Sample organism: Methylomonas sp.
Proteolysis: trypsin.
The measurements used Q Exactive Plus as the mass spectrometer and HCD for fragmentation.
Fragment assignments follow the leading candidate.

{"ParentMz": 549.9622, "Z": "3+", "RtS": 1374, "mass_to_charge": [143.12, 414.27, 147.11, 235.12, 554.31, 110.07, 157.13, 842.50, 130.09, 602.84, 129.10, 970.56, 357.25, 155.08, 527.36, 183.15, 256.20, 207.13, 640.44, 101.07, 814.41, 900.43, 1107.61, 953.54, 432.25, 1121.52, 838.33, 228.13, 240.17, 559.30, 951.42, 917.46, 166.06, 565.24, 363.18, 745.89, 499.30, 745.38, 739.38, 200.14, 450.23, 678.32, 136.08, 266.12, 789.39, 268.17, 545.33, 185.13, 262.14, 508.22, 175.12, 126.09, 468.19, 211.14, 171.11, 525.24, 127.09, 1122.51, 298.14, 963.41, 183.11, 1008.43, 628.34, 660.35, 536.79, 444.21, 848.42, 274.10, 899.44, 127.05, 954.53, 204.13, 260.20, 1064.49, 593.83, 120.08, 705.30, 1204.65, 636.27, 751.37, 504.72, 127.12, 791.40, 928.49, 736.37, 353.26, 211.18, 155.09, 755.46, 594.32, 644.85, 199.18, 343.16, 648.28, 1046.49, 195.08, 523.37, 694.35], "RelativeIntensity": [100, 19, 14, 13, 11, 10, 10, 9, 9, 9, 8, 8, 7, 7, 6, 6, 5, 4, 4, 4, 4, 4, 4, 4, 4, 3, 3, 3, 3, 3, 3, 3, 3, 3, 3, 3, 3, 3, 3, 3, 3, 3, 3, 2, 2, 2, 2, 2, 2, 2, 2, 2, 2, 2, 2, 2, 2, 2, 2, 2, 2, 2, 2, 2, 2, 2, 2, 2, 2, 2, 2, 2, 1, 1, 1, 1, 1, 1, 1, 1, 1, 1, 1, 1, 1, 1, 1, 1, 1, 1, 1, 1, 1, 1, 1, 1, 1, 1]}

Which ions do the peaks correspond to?
143.12 → a1
414.27 → y4
147.11 → y1
235.12 → int. PH
554.31 → y10(2+)
110.07 → imm. H
842.50 → y8
130.09 → y1-NH3
602.84 → y11(2+)
129.10 → y1-H2O
970.56 → y9
357.25 → y3
155.08 → int. GP
527.36 → y5
183.15 → int. PI-CO
207.13 → int. PH-CO
640.44 → y6
101.07 → imm. Q
1107.61 → y10
953.54 → y9-NH3
1121.52 → b10
228.13 → b2
565.24 → int. PHQSD
363.18 → int. PHQ
739.38 → y14(2+)
200.14 → a2
678.32 → b6
266.12 → int. HQ
268.17 → int. IGP
468.19 → int. HQSD
211.14 → int. PI
171.11 → b1
127.09 → int. GP-CO
444.21 → b4
274.10 → int. GDT
260.20 → y2
593.83 → y11-H2O(2+)
504.72 → b9(2+)
755.46 → y7
594.32 → y11-NH3(2+)
644.85 → y12-NH3(2+)
343.16 → b3

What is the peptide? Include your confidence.
1) [Carbamidomethyl]-LGDTPHQSDIIGPIK 0.85

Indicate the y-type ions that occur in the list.
y1, y2, y3, y4, y5, y6, y7, y8, y9, y10, y11 and y14.

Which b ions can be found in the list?
b1, b2, b3, b4, b6, b9 and b10.